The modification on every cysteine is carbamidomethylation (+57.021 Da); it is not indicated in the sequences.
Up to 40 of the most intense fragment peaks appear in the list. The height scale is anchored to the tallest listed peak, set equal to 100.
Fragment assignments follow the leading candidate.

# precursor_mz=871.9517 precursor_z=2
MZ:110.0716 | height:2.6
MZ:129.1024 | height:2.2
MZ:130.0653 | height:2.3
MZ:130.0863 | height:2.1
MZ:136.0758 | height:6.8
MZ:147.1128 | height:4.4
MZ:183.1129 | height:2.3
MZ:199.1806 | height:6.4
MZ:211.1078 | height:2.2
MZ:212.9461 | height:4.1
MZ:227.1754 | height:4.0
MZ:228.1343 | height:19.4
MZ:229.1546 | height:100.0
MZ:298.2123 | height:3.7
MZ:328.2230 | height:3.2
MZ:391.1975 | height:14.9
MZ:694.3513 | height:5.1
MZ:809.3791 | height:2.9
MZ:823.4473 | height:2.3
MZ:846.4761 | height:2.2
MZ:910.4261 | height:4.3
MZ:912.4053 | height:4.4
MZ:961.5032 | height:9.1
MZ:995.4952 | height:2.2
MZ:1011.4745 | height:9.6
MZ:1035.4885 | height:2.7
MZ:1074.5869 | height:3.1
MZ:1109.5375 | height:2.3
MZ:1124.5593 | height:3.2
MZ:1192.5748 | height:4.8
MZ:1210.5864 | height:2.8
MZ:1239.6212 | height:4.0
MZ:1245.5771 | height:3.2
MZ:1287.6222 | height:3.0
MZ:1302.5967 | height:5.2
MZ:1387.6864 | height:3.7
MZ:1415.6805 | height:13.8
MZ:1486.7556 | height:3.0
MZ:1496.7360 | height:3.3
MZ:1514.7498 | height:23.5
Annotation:
H immonium 110.0716
Y immonium 136.0758
b2-NH3 211.1078
b2 228.1343
y2 229.1546
y3 328.2230
b3 391.1975
y12 1239.6212
b11 1245.5771
b12 1302.5967
a13 1387.6864
b13 1415.6805
a14 1486.7556
b14-H2O 1496.7360
b14 1514.7498
Rank 1: LNYLTTDGTHEGLVPL (0.90)
Monoisotopic mass: 1741.8887 Da
Precursor error: +0.1 ppm
Intensity explained: 69%
Bond coverage: 7 of 15
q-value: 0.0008
Specificity: one end was not made by the enzyme

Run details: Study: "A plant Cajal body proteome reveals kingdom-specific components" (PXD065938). organism=Nicotiana benthamiana. Recorded for this sample: material: leaf; extract: streptavidin-enriched biotinylated proteins; treatment: biotin labelling; method: Q Exactive HF, top7; pooled peak list. enzyme=trypsin. Fragments with a clear isotope pattern were recalculated as singly charged ions.